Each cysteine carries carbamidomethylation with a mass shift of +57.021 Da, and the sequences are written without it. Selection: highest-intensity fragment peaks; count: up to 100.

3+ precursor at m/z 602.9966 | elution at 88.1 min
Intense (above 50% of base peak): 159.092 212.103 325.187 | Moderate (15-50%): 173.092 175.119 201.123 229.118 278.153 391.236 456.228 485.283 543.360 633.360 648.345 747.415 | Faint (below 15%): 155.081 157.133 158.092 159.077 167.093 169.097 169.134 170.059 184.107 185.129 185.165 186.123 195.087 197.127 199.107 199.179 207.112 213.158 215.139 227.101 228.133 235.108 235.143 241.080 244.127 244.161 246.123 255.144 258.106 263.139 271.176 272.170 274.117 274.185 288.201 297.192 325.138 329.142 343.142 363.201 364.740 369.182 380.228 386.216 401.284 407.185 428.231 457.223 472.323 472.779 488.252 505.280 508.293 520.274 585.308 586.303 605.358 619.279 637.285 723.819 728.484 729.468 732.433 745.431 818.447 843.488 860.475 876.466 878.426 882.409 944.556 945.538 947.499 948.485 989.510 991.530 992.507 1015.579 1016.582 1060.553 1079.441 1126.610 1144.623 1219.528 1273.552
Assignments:
175.119  y1 +R
272.170  y2 +P
386.216  y3 +N
485.283  y4 +V
648.345  y5 +Y
747.415  y6 +V
818.447  y7 +A
947.499  y8 +E
407.185  b3 +KYD
520.274  b4 +L
633.360  b5 +I
732.433  b6 +V
860.475  b7 +Q
1060.553  b9 +EA
158.092  y1-NH3
255.144  y2-NH3
369.182  y3-NH3
Peptide candidates:
1) KYDLIVQEAVYVNPR (prob. 0.99)
Molecular formula: C83H131N21O24
Monoisotopic mass: 1805.9676 Da
Neutral mass: 1805.968 Da
Order not fixed by the main ion series: K1-D3

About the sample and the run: Sample species: Cupriavidus metallidurans CH34. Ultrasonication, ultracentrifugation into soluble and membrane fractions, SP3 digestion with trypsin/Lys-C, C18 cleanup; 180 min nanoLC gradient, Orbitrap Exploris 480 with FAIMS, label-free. Sample conditions: medium: Tris-buffered mineral salt medium with sodium gluconate. The peptides result from digestion with trypsin. Peptides were fragmented with HCD and the spectra were recorded on Orbitrap Exploris 480.